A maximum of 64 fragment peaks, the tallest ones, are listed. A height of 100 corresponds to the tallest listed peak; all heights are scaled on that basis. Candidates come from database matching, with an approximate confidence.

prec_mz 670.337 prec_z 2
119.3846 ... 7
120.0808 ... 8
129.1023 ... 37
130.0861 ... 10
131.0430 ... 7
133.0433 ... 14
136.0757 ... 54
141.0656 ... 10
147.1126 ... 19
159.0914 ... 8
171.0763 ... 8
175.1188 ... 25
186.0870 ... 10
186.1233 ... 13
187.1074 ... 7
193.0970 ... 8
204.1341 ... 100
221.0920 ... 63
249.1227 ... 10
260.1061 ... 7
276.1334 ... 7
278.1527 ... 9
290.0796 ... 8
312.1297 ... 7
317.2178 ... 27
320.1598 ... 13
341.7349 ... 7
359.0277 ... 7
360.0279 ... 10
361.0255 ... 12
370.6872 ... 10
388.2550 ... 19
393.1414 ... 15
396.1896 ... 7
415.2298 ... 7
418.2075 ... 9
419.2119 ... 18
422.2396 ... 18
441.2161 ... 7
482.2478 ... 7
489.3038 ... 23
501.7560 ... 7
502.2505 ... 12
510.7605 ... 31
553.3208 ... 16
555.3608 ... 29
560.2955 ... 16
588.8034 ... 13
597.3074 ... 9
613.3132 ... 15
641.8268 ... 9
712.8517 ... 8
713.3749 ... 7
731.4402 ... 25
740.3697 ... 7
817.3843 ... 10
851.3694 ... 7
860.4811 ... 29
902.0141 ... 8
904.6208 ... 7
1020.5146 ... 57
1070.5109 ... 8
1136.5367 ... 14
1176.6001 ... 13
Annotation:
y1	147.1126
y2	204.1341
y3	317.2178
y4	388.2550
y5	489.3038
y6	731.4402
y7	860.4811
y8	1020.5146
y8 2+	510.7605
y9 2+	560.2955
y10	1176.6001
y10 2+	588.8034
b2	221.0920
b3	320.1598
b6	851.3694
b9	1136.5367
y1-H2O	129.1023
y1-NH3	130.0861
y2-H2O	186.1233
y2-NH3	187.1074
y8-H2O 2+	501.7560
y8-NH3 2+	502.2505
a2	193.0970
internal VC[Carbamidomethyl]	260.1061
internal C[Carbamidomethyl]E	290.0796
internal K[GG]TA	415.2298
imm C(cam)	133.0433
imm Y	136.0757
Putative IDs:
- YGVC[Carbamidomethyl]EK[GG]TAIGK 99%
Formula: C57H94N16O19S
Calculated monoisotopic mass: 1338.6602 Da
Cleavages seen: 10 of 10
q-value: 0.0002
Protein: non-specific serine/threonine protein kinase (A0A0F7SY02)
Organism: Phaffia rhodozyma
Order not fixed by the main ion series: none

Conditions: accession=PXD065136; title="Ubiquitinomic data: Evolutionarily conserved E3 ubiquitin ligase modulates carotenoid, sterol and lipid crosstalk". The sample was taken from Phaffia rhodozyma. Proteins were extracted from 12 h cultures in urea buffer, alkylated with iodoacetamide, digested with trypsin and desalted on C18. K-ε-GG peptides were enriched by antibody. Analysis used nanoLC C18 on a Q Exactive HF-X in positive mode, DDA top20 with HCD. Experimental condition: strain: CBS 6938; material: cells; time: 12 h culture; extract: K-ε-GG ubiquitin remnant peptide enrichment. Enzyme: trypsin. Fragment spectra were generated by HCD and measured on Q Exactive HF-X.